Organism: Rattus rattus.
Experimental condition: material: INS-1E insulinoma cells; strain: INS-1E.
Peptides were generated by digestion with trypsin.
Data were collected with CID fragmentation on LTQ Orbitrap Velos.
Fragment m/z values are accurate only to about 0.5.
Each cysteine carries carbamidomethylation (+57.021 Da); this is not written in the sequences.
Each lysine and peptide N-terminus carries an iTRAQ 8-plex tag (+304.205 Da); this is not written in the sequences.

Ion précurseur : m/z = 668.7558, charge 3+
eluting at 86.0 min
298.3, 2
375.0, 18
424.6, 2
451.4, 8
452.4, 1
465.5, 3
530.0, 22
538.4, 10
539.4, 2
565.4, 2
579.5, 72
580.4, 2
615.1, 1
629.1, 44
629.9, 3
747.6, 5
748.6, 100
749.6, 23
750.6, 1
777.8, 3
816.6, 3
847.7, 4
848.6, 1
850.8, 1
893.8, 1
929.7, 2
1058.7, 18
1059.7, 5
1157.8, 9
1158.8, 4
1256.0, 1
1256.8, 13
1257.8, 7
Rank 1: LGLDILEVVPISK
Estimated probability: 0.99
Formula: C79[13C]14H162N20[15N]2O25
Theoretical neutral mass: 2003.2492 Da
Mass error: -1.8 ppm
Cleavages seen: 6 of 12
Source protein: Probable ATP-dependent RNA helicase DHX40 (Dhx40, Q5XI69)
Location: 375-387
Fragment annotation:
298.3, 2 [none]
375.0, 18 [y4++]
424.6, 2 [y5++]
451.4, 8 [y1+]
452.4, 1 [y1+ 13C]
465.5, 3 [none]
530.0, 22 [none]
538.4, 10 [y2+ or y7++]
539.4, 2 [none]
565.4, 2 [none]
579.5, 72 [b8++]
580.4, 2 [none]
615.1, 1 [none]
629.1, 44 [b9++]
629.9, 3 [none]
747.6, 5 [none]
748.6, 100 [y4+]
749.6, 23 [y4+ 13C]
750.6, 1 [none]
777.8, 3 [b12++]
816.6, 3 [b5+]
847.7, 4 [y5+]
848.6, 1 [y5+ 13C]
850.8, 1 [none]
893.8, 1 [none]
929.7, 2 [b6+]
1058.7, 18 [b7+]
1059.7, 5 [b7+ 13C]
1157.8, 9 [b8+]
1158.8, 4 [b8+ 13C]
1256.0, 1 [none]
1256.8, 13 [b9+]
1257.8, 7 [b9+ 13C]